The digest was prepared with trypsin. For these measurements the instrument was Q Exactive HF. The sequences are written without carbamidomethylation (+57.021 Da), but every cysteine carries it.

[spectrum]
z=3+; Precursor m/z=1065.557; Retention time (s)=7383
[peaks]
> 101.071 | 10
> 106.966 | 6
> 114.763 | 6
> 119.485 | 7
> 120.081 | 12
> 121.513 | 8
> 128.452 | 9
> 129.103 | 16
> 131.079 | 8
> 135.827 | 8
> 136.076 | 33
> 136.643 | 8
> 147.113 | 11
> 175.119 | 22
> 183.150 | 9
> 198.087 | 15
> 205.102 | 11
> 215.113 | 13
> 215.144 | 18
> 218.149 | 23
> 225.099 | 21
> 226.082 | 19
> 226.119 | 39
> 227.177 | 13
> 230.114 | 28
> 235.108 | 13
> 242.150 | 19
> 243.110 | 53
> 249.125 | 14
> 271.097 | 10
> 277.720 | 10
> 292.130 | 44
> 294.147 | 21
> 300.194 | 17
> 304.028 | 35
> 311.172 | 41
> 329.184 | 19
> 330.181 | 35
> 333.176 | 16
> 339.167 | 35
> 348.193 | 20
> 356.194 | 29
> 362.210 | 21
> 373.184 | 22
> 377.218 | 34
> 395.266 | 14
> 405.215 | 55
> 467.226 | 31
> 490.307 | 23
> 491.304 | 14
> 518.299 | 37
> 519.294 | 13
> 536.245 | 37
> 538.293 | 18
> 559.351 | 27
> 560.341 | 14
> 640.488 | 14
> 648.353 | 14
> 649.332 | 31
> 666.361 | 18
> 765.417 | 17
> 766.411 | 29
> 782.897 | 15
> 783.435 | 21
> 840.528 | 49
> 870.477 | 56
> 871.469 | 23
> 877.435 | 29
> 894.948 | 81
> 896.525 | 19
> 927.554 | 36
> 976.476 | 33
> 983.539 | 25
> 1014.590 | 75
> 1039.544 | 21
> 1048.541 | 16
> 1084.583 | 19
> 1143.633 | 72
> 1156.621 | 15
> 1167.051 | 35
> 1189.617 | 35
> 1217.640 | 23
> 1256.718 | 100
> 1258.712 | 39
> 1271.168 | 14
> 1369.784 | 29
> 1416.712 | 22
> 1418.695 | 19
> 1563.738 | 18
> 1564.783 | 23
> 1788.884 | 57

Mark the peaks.
147.113 (y1) | 218.149 (y2) | 333.176 (y3) | 559.351 (y5) | 870.477 (y8) | 983.539 (y9) | 1084.583 (y10) | 1416.712 (y13) | 1788.884 (y16) | 894.948 (y16++) | 976.476 (y17++) | 243.110 (b2) | 356.194 (b3) | 783.435 (b7) | 896.525 (b8) | 129.103 (y1-H2O) | 225.099 (b2-H2O) | 226.082 (b2-NH3) | 339.167 (b3-NH3) | 467.226 (b4-NH3) | 666.361 (b6-H2O) | 765.417 (b7-H2O) | 766.411 (b7-NH3) | 101.071 (a1) | 215.113 (a2) | 300.194 (int. SLV) | 330.181 (int. LFS-H2O) | 348.193 (int. LFS) | 373.184 (int. PQF) | 120.081 (F immonium) | 136.076 (Y immonium)

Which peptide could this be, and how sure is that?
QNIQSLVLFSLYPQFCTATIHSSLLDAK, probability 99%

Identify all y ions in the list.
y1, y2, y3, y5, y8, y9, y10, y13, y16 and y17.

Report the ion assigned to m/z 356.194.
Peak m/z 356.194 -> b3: the first 3 residues (QNI), charge 1+.

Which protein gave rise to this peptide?
Ferrochelatase (hemH, A0AAI8QG55), residues 101 to 128.

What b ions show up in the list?
b2, b3, b7 and b8.